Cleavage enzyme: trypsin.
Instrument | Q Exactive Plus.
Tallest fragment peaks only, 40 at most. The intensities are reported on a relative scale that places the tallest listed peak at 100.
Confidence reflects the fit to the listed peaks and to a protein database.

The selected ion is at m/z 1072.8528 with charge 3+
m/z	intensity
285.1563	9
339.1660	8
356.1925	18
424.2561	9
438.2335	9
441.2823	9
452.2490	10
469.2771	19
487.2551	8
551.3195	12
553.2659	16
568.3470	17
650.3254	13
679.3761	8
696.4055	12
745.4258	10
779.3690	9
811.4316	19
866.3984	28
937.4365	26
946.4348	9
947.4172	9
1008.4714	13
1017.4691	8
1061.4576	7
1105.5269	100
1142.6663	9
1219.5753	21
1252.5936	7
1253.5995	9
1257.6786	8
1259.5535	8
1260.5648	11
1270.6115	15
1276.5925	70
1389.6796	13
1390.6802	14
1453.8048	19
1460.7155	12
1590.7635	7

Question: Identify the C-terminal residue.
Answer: R = arginine.

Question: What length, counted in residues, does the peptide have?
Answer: 30 residues in total.

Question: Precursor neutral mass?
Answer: The calculation (m/z − 1.00728) × 3 returns 3215.537 Da.

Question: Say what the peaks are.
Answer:
650.3254	y5
779.3690	y6
866.3984	y7
937.4365	y8
1008.4714	y9
1105.5269	y10
553.2659	y10(2+)
1219.5753	y11
1276.5925	y12
1389.6796	y13
1460.7155	y14
285.1563	b3
356.1925	b4
469.2771	b5
568.3470	b6
696.4055	b7
811.4316	b8
1270.6115	b12
339.1660	b4-NH3
452.2490	b5-NH3
551.3195	b6-NH3
679.3761	b7-NH3
1252.5936	b12-H2O
441.2823	a5
487.2551	PFLE internal
1253.5995	b12-H2O 13C
1390.6802	y13 13C

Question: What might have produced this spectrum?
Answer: LGNALVQDPQM(+15.99)SPFLEALGNPAASEQFAER
Probability correct: 90%